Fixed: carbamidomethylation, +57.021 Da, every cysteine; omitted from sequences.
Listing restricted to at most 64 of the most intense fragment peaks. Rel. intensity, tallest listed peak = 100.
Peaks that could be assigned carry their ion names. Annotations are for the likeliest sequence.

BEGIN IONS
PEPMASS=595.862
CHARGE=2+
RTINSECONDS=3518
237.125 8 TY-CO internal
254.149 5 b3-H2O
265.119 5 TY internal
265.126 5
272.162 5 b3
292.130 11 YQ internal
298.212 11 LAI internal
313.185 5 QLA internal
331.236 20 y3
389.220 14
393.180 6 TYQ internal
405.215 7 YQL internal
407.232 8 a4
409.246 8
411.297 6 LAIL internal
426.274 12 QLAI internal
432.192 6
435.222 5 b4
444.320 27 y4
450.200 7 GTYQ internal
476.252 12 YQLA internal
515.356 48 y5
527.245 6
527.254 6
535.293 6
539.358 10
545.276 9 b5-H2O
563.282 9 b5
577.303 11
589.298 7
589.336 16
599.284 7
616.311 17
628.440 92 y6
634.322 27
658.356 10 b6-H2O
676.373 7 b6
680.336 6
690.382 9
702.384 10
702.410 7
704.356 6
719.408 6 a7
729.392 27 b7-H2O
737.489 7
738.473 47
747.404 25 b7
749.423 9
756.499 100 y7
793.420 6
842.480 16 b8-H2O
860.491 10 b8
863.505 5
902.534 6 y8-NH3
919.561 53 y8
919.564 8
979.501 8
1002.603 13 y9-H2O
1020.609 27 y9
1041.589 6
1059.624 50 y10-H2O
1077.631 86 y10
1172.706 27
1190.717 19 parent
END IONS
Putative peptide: IGTYQLAILAK
Match confidence: confident, 99%
Modifications: none
Theoretical neutral mass: 1189.7071 Da
Bonds covered: 8 of 10
Neutral mass: 1189.709 Da

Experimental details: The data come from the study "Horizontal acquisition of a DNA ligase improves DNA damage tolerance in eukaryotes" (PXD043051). In terms of species, the sample is from Adineta vaga. Sample conditions: material: whole animal soluble protein extract. Proteins were subjected to digestion with trypsin. Mass spectrometer: timsTOF Pro.